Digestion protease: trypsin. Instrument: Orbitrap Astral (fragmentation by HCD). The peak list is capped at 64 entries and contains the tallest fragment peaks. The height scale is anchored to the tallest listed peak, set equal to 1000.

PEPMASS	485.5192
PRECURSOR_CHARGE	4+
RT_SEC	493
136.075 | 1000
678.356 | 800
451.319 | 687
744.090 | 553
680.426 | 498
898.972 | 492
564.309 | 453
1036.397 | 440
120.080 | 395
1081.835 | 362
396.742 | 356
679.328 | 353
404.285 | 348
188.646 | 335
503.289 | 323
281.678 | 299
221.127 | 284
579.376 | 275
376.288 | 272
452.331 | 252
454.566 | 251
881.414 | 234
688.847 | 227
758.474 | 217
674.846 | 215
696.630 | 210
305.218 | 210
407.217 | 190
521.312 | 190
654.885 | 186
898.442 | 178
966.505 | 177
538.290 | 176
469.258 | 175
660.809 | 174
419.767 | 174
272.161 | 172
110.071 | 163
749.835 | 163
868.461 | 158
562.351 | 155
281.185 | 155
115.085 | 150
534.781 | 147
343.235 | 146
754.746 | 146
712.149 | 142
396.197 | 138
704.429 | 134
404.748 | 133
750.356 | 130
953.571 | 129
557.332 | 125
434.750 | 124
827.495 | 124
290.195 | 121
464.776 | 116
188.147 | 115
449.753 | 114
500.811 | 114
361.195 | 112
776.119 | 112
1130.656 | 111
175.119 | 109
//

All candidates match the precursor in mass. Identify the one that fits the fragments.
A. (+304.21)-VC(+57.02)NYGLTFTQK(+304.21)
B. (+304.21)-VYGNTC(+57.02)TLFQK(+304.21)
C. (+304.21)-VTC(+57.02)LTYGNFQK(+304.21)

A, that is, (+304.21)-VC(+57.02)NYGLTFTQK(+304.21).

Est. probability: 0.99
Labelled peaks:
136.075 → Y immonium
678.356 → b3
451.319 → y1
680.426 → y3
564.309 → b2
120.080 → F immonium
404.285 → b1
281.678 → y2-NH3 2+
579.376 → y2
376.288 → a1
881.414 → b5-NH3
521.312 → y6 2+
898.442 → b5
272.161 → internal GLT
562.351 → y2-NH3
827.495 → y4
290.195 → y2 2+
464.776 → y5 2+